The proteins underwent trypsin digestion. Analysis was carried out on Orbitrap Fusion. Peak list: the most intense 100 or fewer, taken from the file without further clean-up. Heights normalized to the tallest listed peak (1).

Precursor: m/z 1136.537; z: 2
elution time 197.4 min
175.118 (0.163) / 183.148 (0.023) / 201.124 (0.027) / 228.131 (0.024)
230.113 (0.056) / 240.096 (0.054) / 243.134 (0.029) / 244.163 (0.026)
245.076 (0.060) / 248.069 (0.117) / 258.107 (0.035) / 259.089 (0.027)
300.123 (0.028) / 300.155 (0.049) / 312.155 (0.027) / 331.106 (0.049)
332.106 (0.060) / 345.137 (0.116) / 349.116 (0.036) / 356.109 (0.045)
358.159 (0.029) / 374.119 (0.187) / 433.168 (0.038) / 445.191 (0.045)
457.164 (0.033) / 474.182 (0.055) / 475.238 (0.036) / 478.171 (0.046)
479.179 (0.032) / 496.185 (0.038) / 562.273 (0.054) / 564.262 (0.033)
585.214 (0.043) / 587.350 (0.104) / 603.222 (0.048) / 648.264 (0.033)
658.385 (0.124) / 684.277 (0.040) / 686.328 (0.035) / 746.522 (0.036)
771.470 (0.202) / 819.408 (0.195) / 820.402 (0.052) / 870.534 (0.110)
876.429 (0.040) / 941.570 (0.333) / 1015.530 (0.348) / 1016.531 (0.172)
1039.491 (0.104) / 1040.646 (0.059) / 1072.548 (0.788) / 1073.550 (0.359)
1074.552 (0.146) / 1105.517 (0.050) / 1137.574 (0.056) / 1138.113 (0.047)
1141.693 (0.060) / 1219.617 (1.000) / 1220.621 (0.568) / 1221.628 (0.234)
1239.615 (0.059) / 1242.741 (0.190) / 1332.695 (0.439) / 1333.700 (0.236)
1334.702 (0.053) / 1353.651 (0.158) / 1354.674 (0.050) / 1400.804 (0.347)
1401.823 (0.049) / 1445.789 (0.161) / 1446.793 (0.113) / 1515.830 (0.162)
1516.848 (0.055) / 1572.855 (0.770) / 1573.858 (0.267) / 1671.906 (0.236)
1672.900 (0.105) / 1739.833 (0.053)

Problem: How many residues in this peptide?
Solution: 21 amino acid residues.

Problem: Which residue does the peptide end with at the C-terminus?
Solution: Arginine (R)

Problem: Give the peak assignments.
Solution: 175.12 y1, 475.24 y4, 562.27 y5, 819.41 y8, 1015.53 y10, 1072.55 y11, 1219.62 y12, 1332.70 y13, 1445.79 y14, 248.07 b2, 349.12 b3, 496.19 b4, 331.11 b3-18, 478.17 b4-18, 201.12 internal SL, 243.13 internal EL, 245.08 internal DE, 332.11 internal SDE, 358.16 internal DEL, 445.19 internal SDEL, 479.18 internal FSDE, 1016.53 y10 isotope, 1073.55 y11 isotope, 1074.55 y11 2nd isotope, 1220.62 y12 isotope, 1221.63 y12 2nd isotope, 1333.70 y13 isotope, 1334.70 y13 2nd isotope, 1446.79 y14 isotope

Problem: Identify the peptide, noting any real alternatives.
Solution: SC[Carbamidomethyl]TFSDELIFGPVGSLSGGWR, firm, 99%

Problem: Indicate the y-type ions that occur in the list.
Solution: y1, y4, y5, y8, y10, y11, y12, y13 and y14.

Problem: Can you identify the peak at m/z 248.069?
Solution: The signal at m/z 248.069 is annotated b2: the first 2 residues (SC), charge 1+.

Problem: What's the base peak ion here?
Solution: The peak at m/z 1219.617 is assigned to y12, which represents the last 12 residues (FGPVGSLSGGWR), charge 1+.